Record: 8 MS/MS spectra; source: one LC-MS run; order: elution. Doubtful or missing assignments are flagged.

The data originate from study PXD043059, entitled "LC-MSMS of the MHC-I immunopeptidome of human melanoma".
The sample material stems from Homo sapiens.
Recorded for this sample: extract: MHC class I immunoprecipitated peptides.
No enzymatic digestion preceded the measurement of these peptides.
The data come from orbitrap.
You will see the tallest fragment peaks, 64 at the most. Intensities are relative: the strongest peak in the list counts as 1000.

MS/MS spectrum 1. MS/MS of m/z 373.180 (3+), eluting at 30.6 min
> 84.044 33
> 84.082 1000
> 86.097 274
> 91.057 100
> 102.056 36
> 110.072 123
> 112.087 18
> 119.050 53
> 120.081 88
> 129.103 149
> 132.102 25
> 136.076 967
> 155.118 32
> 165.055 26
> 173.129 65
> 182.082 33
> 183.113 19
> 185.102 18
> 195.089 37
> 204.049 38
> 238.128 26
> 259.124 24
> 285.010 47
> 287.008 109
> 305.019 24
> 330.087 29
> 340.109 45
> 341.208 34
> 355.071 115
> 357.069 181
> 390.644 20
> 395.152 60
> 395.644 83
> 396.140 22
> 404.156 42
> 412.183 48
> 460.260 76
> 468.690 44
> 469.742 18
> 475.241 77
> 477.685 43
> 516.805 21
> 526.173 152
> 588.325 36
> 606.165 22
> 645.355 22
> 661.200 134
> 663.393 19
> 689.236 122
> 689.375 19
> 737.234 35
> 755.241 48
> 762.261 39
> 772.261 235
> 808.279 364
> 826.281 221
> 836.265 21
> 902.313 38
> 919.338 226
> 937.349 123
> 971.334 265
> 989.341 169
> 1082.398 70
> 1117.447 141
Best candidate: unknown

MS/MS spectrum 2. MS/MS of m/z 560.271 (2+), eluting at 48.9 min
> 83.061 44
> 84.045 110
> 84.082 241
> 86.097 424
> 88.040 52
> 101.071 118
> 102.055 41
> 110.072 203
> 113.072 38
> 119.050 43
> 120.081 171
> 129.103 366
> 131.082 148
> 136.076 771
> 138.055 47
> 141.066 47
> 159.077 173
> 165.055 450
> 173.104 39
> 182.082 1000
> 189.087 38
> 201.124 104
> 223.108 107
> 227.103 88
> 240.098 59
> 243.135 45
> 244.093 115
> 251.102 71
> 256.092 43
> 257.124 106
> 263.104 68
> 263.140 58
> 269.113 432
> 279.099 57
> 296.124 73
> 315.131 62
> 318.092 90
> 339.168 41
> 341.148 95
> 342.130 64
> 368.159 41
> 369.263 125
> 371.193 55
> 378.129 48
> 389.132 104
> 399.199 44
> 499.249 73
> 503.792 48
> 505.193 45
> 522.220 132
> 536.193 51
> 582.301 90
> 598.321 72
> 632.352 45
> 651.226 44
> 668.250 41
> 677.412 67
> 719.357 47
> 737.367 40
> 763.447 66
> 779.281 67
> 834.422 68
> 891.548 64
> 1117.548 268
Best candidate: LEQQVPENY
Match probability: 95%
Other candidates: none close
Modified residues: none | Share of listed intensity explained: 38% | Cleavages seen: 6 of 8
Annotation:
ion	m/z
y1	182.082
y2	296.124
y4	522.220
b2	243.135
b3	371.193
b4	499.249
b5	598.321
y2-NH3	279.099
y4-NH3	505.193
internal PEN	341.148
E-H2O immonium	84.045
L/I immonium	86.097
Q immonium	101.071
E immonium	102.055
Y immonium	136.076

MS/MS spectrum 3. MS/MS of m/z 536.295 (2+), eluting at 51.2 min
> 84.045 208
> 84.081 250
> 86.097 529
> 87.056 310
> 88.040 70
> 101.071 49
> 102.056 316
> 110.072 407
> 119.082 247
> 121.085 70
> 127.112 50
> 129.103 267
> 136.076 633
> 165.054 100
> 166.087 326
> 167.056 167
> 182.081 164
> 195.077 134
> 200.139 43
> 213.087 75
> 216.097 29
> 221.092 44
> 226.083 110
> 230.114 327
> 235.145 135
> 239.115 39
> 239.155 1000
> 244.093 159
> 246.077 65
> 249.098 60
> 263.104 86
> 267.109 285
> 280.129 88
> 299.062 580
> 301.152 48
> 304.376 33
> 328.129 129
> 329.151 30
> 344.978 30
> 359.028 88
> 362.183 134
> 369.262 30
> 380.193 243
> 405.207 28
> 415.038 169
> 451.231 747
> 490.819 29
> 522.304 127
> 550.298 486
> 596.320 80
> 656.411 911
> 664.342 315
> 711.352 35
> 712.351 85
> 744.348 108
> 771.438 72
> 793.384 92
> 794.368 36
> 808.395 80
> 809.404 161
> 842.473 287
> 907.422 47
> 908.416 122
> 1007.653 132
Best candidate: TQADPTGRLL
Match probability: 45%
Other candidates: none of these (confidence 55%)
Annotation:
ion	m/z
y6	656.411
y7	771.438
y8	842.473
b2	230.114
b3	301.152
b2-NH3	213.087
Q-NH3 immonium	84.045
L/I immonium	86.097
D immonium	88.040
Q immonium	101.071

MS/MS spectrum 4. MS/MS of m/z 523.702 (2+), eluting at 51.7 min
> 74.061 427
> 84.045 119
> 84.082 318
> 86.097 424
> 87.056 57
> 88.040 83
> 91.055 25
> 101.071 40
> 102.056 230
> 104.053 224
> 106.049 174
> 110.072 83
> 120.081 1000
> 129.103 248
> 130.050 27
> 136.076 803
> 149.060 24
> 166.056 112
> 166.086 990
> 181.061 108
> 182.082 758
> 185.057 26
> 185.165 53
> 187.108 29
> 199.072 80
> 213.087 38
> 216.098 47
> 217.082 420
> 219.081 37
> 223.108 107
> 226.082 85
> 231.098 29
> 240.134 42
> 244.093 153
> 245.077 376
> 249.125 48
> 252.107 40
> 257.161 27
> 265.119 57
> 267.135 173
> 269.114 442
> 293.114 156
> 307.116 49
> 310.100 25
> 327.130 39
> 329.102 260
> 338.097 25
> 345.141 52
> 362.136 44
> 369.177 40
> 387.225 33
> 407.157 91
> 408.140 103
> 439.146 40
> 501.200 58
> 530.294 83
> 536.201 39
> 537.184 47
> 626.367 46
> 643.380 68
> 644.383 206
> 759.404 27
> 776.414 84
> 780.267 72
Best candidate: DEYENETF
Match probability: 75%
Other candidates: none of these (confidence 25%)
Annotation:
ion	m/z
y1	166.086
y2	267.135
b2	245.077
b3	408.140
b4	537.184
b6	780.267
y2-H2O	249.125
a1	88.040
a2	217.082
internal ET-H2O	213.087
internal EN-CO	216.098
internal EN-H2O	226.082
internal ET	231.098
internal EN	244.093
internal EY-CO	265.119
internal EY	293.114
internal NET-H2O	327.130
internal NET	345.141
internal YEN	407.157
internal EYEN	536.201
T immonium	74.061
E-H2O immonium	84.045
N immonium	87.056
E immonium	102.056
F immonium	120.081
Y immonium	136.076

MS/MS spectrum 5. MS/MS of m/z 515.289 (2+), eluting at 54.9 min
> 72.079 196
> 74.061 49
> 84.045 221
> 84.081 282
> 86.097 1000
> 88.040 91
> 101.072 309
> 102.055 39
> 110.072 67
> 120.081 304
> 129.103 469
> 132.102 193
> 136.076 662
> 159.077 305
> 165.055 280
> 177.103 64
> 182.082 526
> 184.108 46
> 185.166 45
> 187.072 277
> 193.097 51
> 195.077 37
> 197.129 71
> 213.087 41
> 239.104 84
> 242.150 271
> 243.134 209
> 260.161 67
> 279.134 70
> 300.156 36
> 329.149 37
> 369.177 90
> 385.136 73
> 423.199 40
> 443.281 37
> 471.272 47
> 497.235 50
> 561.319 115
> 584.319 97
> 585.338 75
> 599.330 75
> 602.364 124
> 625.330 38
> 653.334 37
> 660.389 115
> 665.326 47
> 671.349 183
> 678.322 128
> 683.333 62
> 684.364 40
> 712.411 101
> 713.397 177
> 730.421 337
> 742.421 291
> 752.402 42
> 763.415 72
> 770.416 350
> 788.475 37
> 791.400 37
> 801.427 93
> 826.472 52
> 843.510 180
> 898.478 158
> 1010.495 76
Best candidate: DALQRSVQL
Match probability: 98%
Other candidates: none close
Modified residues: none | Share of listed intensity explained: 55% | Cleavages seen: 7 of 8
Annotation:
ion	m/z
y1	132.102
y2	260.161
y5	602.364
y6	730.421
y7	843.510
b2	187.072
b3	300.156
b5	584.319
b6	671.349
b7	770.416
b8	898.478
y2-H2O	242.150
y2-NH3	243.134
y5-NH3	585.338
y6-H2O	712.411
y6-NH3	713.397
y7-NH3	826.472
b6-H2O	653.334
b7-H2O	752.402
a1	88.040
a2	159.077
a7	742.421
internal QRSV	471.272
V immonium	72.079
Q-NH3 immonium	84.045
L/I immonium	86.097
Q immonium	101.072

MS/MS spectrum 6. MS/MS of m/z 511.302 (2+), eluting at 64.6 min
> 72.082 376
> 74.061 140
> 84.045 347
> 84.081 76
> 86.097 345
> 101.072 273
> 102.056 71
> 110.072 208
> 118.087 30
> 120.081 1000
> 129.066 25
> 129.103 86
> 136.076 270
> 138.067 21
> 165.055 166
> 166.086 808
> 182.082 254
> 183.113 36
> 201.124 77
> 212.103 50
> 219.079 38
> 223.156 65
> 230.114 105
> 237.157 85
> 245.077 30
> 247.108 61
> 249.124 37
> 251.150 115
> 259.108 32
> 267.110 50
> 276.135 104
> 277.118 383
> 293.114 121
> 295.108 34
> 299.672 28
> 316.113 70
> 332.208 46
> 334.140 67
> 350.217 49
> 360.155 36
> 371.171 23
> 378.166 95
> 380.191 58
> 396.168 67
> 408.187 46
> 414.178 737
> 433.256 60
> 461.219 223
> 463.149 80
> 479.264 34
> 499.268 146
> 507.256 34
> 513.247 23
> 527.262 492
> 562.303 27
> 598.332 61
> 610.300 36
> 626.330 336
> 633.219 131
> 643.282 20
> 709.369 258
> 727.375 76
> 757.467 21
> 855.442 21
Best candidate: not identified
A peptide near this m/z would explain some peaks: FEHIVTQF (2+, m/z 510.76): y1 166.086, b2 277.118, b3 414.178, b4 527.262, b5 626.330, b6 727.375, b7 855.442

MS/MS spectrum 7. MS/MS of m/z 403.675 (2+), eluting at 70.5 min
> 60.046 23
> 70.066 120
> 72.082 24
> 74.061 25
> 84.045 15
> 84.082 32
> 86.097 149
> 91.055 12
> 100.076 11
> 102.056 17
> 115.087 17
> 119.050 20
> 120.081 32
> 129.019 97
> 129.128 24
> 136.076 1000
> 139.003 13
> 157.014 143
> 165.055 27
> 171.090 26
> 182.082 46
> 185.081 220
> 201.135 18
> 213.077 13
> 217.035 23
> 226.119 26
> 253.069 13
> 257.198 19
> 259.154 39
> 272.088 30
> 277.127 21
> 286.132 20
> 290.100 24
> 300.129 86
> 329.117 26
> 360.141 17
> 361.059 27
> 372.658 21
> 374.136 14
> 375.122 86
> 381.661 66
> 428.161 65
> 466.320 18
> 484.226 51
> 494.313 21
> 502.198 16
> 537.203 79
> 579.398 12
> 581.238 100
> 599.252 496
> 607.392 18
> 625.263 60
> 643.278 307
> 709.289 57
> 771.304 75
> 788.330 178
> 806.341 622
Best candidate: not identified

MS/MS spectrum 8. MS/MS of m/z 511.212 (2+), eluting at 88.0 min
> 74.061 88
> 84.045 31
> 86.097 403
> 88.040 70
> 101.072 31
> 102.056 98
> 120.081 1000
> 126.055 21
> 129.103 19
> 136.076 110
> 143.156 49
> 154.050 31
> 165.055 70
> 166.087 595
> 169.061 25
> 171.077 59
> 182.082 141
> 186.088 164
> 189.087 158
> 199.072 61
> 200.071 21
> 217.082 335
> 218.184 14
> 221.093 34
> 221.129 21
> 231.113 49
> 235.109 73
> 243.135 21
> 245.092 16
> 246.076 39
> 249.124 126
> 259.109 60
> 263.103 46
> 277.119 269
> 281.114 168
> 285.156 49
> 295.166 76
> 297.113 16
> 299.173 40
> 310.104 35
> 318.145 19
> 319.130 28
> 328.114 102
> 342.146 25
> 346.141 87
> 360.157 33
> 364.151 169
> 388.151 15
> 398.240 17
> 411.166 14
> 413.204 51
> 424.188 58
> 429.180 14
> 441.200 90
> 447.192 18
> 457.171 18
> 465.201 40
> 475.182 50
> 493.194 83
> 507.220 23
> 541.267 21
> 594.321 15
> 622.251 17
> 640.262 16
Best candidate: SEFEFTDF
Match probability: 98%
Other candidates: none close
Modified residues: none | Share of listed intensity explained: 64% | Cleavages seen: 6 of 7
Annotation:
ion	m/z
y1	166.087
y2	281.114
b2	217.082
b3	364.151
b4	493.194
b5	640.262
y2-H2O	263.103
b2-H2O	199.072
b3-H2O	346.141
b4-H2O	475.182
b5-H2O	622.251
a2	189.087
a4	465.201
internal FT-CO	221.129
internal FT-H2O	231.113
internal FT	249.124
internal EF-H2O	259.109
internal EF	277.119
internal FEF	424.188
T immonium	74.061
E-H2O immonium	84.045
D immonium	88.040
E immonium	102.056
F immonium	120.081